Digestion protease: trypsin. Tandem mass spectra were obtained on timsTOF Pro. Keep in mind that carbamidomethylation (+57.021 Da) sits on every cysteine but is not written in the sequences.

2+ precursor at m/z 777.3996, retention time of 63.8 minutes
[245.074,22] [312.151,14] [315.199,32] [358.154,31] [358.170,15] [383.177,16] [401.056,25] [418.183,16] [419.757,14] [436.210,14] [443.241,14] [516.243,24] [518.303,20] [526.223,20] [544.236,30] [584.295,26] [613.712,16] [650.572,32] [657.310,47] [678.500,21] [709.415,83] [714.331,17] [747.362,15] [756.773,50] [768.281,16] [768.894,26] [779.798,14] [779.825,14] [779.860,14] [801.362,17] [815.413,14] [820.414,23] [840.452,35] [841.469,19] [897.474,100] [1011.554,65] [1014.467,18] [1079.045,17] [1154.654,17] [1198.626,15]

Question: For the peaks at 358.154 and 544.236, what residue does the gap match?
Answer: Observed difference: 186.082. Matching residue: tryptophan (W). Residue mass: 186.079.

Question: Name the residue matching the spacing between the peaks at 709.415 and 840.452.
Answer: Observed difference: 131.037. Matching residue: methionine (M). Residue mass: 131.040.

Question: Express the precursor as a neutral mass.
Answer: M = (m/z − 1.00728) × 2 = 1552.785 Da.

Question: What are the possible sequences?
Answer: EDIWLGMPSPIPAK - 0.99

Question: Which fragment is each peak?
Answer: 245.074 = b2, 315.199 = y3, 358.154 = b3, 526.223 = b4-H2O, 544.236 = b4, 657.310 = b5, 709.415 = y7, 714.331 = b6, 768.894 = prec-NH3^2, 840.452 = y8, 897.474 = y9

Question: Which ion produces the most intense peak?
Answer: At m/z 897.474 the ion is y9, which denotes the last 9 residues (GMPSPIPAK), charge 1+.

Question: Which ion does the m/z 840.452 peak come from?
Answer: The identity of the m/z 840.452 peak is y8: the last 8 residues (MPSPIPAK), charge 1+.

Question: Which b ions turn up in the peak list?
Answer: b2, b3, b4, b5 and b6.

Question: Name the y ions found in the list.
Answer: y3, y7, y8 and y9.